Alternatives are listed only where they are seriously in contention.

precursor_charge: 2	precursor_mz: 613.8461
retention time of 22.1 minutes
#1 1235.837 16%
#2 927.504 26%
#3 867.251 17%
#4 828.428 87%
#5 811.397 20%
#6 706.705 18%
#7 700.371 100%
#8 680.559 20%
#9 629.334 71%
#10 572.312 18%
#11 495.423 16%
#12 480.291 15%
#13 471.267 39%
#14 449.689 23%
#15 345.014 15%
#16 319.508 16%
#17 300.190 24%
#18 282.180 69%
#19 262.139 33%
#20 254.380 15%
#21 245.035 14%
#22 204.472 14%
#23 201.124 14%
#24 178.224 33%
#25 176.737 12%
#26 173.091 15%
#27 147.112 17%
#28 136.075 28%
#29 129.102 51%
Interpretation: LSVVQAGTPAQR (prob. 99%)
Mods: none; Calculated monoisotopic mass: 1225.6779 Da; Matched intensity: 55%; Neutral mass: 1225.678 Da; Residues whose order the peaks leave open: L1-S2, P9-R12
Interpreted peaks: 471.27 [y4], 572.31 [y5], 629.33 [y6], 700.37 [y7], 828.43 [y8], 927.50 [y9], 201.12 [b2], 300.19 [b3], 811.40 [y8-NH3], 282.18 [b3-H2O]

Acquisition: Species sampled: Mycolicibacterium smegmatis. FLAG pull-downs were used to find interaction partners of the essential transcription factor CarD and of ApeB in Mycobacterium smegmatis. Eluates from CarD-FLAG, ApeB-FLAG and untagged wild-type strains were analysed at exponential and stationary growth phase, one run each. Experimental condition: material: cells; genotype: wild type (untagged); time: stationary phase (24 h); medium: Middlebrook 7H9 with 0.2% glycerol and 0.05% Tween 80; extract: anti-FLAG immunoprecipitation eluate. The digest was prepared with trypsin. The spectra come from Orbitrap Fusion Lumos, and fragmentation was by HCD.